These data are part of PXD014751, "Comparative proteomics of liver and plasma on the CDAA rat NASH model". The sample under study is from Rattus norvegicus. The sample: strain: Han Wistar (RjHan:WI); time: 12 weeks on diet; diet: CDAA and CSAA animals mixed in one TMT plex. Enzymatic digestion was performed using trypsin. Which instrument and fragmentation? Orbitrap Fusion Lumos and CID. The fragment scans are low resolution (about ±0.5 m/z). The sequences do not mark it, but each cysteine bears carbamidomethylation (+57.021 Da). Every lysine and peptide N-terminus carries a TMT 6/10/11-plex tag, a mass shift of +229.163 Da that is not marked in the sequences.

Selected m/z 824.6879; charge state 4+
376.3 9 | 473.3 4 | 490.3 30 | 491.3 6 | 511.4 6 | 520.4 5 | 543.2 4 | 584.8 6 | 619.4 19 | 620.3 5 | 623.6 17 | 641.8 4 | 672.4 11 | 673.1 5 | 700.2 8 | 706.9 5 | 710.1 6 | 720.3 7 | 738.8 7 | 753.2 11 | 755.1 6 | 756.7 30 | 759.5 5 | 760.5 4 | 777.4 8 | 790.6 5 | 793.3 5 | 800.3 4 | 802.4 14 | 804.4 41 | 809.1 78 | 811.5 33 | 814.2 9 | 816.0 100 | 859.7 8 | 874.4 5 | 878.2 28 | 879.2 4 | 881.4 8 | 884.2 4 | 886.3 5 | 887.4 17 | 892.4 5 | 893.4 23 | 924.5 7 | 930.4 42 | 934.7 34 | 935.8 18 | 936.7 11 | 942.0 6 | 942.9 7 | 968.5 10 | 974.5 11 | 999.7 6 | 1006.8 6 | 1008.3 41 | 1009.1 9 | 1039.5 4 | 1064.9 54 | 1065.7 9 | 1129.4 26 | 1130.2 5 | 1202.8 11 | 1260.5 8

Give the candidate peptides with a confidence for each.
1. LNVVEQEKIDQLM(+15.99)IEM(+15.99)DGTENK (0.99)

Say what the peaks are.
376.3 y1
473.3 y2-NH3
490.3 y2
491.3 y2 13C
520.4 y7++
584.8 y8++
619.4 y3
620.3 y3 13C
700.2 b8++
720.3 y4
756.7 b9++
759.5 y5-H2O
777.4 y5
814.2 b10++
874.4 y6-H2O
878.2 b11++
892.4 y6
893.4 y13++
934.7 b12++
1008.3 b13++
1039.5 y7
1064.9 b14++
1129.4 b15++
1202.8 b16++
1260.5 b17++

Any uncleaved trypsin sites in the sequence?
1 missed: after K8.

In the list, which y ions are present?
y1, y2, y3, y4, y5, y6, y7, y8 and y13.

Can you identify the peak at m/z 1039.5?
Assignment for m/z 1039.5: y7, i.e. the last 7 residues (MDGTENK), charge 1+.

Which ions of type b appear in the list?
b8, b9, b10, b11, b12, b13, b14, b15, b16 and b17.